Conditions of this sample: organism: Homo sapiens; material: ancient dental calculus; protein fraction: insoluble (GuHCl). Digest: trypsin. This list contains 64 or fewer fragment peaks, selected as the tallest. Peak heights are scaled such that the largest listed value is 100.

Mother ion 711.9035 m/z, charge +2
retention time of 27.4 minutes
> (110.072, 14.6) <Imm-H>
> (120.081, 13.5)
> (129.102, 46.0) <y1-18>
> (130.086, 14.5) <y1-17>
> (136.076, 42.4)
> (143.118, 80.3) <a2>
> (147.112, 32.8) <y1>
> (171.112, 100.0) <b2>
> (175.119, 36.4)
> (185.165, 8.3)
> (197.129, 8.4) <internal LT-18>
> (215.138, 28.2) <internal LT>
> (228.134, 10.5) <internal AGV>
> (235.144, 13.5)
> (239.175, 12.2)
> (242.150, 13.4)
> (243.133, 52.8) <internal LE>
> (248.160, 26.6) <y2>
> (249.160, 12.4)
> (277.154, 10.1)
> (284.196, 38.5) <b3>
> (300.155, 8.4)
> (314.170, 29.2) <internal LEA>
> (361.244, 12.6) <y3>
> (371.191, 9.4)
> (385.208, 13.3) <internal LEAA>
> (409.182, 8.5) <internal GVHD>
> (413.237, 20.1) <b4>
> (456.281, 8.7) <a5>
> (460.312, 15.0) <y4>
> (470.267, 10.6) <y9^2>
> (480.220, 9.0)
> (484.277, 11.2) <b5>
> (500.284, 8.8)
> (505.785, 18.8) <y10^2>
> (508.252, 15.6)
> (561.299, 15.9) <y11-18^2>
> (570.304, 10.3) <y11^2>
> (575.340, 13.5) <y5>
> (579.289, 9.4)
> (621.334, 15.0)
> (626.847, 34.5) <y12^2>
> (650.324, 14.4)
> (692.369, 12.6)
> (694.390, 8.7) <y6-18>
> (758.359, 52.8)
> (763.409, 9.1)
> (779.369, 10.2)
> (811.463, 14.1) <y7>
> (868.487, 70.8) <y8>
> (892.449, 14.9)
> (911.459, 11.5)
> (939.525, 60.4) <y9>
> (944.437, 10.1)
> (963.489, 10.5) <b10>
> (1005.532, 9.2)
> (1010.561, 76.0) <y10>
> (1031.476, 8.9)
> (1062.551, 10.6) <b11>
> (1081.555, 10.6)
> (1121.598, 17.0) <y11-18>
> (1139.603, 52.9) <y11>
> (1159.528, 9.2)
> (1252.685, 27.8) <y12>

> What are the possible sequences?
AVLEAAGVHDVLTK
How sure: 99%

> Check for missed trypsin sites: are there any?
None were missed.

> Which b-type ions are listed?
b2, b3, b4, b5, b10 and b11.

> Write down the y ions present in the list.
y1, y2, y3, y4, y5, y7, y8, y9, y10, y11 and y12.